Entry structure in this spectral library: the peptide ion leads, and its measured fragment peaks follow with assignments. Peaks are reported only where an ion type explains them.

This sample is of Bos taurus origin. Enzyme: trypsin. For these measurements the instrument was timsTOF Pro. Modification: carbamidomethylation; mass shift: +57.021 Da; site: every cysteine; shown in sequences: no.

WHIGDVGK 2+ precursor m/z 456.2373
725.394,28 y7
609.273,41 b5
588.332,83 y6
475.247,75 y5
437.228,9 b3
423.198,16 internal HIGD
324.149,100 b2
303.200,29 y3
296.148,14 a2
286.141,9 internal IGD
ID confidence: 99%

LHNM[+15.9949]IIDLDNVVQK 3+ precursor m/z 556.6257
1195.574,8 b10
1026.554,13 y9-NH3
930.488,68 y8
913.459,10 y8-NH3
853.418,42 b7
815.453,16 y7
738.391,8 b6
702.377,54 y6
625.309,100 b5
598.287,8 b10++
597.312,28 a5
587.345,14 y5
512.226,75 b4
473.305,21 y4
374.243,8 y3
343.162,6 internal LDN
251.152,13 b2
ID confidence: 99%

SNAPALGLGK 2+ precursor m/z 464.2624
726.449,74 y8
655.411,100 y7
558.361,46 y6
487.322,28 y5
452.282,10 internal PALGL
424.186,15 b5-NH3
374.236,13 y4
339.199,17 internal PALG
317.219,7 y3
ID confidence: 99%

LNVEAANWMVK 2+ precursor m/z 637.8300
1161.580,36 y10
1047.527,24 y9
948.462,59 y8
819.423,100 y7
731.361,28 y6-NH3
629.321,37 precursor-NH3++
563.299,32 y4
456.254,34 b4
386.167,56 internal EAAN
371.194,29 internal VEAA
ID confidence: 99%

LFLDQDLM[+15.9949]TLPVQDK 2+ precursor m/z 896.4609
1303.644,6 b11
1188.590,7 b10-H2O
1175.595,19 y10
1075.511,6 b9-H2O
845.427,9 b7
800.439,6 y7
766.879,6 y13++ isotope
766.384,5 y13++
714.339,8 b6-H2O
699.400,11 y6
652.322,9 y11++
586.315,100 y5
376.151,6 internal DLM[+15.9949]
262.143,5 y2
ID confidence: 99%